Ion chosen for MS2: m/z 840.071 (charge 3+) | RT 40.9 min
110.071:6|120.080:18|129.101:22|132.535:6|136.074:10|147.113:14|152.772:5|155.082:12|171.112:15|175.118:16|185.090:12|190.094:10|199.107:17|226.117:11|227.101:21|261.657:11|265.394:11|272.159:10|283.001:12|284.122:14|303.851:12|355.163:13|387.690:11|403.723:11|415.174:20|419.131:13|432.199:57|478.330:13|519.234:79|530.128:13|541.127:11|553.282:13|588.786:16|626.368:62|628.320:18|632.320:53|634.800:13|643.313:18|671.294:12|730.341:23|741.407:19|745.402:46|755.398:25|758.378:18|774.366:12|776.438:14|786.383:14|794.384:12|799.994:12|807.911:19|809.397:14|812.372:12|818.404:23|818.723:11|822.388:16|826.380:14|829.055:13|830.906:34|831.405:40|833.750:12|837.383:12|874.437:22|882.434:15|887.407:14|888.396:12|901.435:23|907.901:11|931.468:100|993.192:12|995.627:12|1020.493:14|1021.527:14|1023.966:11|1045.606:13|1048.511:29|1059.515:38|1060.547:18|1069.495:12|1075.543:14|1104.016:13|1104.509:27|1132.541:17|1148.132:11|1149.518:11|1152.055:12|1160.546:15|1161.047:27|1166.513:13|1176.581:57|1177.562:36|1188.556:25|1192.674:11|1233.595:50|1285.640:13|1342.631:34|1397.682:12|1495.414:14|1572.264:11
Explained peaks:
175.118,y1 +R
432.199,y3 +PC[Carbamidomethyl]
519.234,y4 +S
632.320,y5 +L
745.402,y6 +L
874.437,y7 +E
931.468,y8 +G
1059.515,y9 +Q
1188.556,y10 +E
1285.640,y11 +P
643.313,y11 2+
1342.631,y12 +G
809.397,y14 2+ +FQ
1104.016,y18 2+
1160.546,y19 2+ +L
199.107,b2 +TP
628.320,b5 +LC[Carbamidomethyl]R
741.407,b6 +I
901.435,b7 +C[Carbamidomethyl]
1048.511,b8 +F
1176.581,b9 +Q
588.786,b9 2+
1233.595,b10 +G
730.341,b12 2+ +PE
794.384,b13 2+ +Q
887.407,b15 2+ +GE
415.174,y3-NH3
634.800,y11-NH3 2+
1152.055,y19-NH3 2+
171.112,a2
155.082,int(GP)
185.090,int(SP)
227.101,int(PE)
284.122,int(GPE)
355.163,int(PEQ)
120.080,imm F
1104.509,y18 2+ M+1
1161.047,y19 2+ M+1
Plausible peptides:
1) TPLC[Carbamidomethyl]RIC[Carbamidomethyl]FQGPEQGELLSPC[Carbamidomethyl]R: 0.99
PTMs: carbamidomethylation on C4, carbamidomethylation on C7 and carbamidomethylation on C20 | Elemental formula: C106H172N32O33S3 | Monoisotopic mass: 2517.1927 Da | Bond coverage: 17 of 20 | Measured neutral mass: 2517.191 Da | Stretches of unproven order: T1-P2, C4-R5, P19-C20

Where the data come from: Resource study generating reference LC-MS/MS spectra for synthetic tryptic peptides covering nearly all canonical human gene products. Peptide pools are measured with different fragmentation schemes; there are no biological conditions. Recorded for this sample: run type: standard. The method of fragmentation was HCD. Origin: chemical peptide synthesis.